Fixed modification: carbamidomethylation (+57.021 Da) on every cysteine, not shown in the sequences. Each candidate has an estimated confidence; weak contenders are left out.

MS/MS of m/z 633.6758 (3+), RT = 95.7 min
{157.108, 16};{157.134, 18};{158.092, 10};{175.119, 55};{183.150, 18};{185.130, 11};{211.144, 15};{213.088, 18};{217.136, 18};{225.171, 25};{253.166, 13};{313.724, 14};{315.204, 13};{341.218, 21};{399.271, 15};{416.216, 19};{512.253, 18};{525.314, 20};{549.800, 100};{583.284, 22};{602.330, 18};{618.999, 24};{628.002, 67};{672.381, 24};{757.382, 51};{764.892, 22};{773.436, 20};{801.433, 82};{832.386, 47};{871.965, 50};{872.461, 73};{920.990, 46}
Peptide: not identified
Neutral mass: 1898.006 Da

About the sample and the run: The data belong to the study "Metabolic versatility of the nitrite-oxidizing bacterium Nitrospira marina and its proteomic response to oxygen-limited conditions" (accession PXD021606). The analysed material came from Nitrospira marina Nb-295. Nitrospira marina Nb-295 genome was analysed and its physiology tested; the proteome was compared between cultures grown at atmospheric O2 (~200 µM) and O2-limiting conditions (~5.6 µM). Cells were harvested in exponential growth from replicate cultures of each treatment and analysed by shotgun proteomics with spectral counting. Conditions of this sample: strain: Nb-295; material: cells. Digestion enzyme: trypsin. MS/MS acquired on Q Exactive.